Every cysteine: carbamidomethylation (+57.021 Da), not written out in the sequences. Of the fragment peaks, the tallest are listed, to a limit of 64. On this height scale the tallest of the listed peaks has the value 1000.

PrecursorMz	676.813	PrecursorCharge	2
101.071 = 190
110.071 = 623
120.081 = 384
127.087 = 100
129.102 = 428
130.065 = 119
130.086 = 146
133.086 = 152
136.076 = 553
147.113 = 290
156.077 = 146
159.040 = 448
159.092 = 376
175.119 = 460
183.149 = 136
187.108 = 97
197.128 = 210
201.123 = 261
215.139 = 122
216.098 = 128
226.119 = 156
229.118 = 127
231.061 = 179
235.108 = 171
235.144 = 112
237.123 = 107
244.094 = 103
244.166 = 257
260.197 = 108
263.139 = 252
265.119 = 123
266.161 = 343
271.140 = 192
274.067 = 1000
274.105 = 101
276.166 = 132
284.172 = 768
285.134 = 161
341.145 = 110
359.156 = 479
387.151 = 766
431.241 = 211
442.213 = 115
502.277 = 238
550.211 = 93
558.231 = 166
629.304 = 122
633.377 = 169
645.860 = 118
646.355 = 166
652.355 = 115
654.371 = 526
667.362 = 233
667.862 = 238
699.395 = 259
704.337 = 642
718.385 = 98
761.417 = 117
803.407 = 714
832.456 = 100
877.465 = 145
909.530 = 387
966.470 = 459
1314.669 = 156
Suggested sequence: [Carbamyl]-DDLYVSDAFHK
Estimated confidence: 99%
Mods: carbamylation on the N-terminus
Formula: C60H85N15O21
Cleavages seen: 9 of 10
Protein match: Antithrombin-III (SERPINC1, P01008)
Location: 392-402
Organism: Homo sapiens
Fragment ions:
- 147.113: y1
- 284.172: y2
- 431.241: y3
- 502.277: y4
- 704.337: y6
- 803.407: y7
- 966.470: y8
- 159.040: b1
- 274.067: b2
- 387.151: b3
- 550.211: b4
- 129.102: y1-H2O
- 130.086: y1-NH3
- 266.161: y2-H2O
- 359.156: a3
- 187.108: VS internal
- 201.123: DL-CO internal
- 229.118: DL internal
- 235.144: YV-CO internal
- 263.139: YV internal
- 274.105: SDA internal
- 285.134: FH internal
- 110.071: imm H
- 120.081: imm F
- 136.076: imm Y

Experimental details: This sample is of Homo sapiens origin. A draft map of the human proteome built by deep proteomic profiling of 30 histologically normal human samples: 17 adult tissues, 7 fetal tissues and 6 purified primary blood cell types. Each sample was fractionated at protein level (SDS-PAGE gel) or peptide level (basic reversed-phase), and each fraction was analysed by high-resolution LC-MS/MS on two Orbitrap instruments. The digestion used trypsin. How were the ions fragmented? By HCD.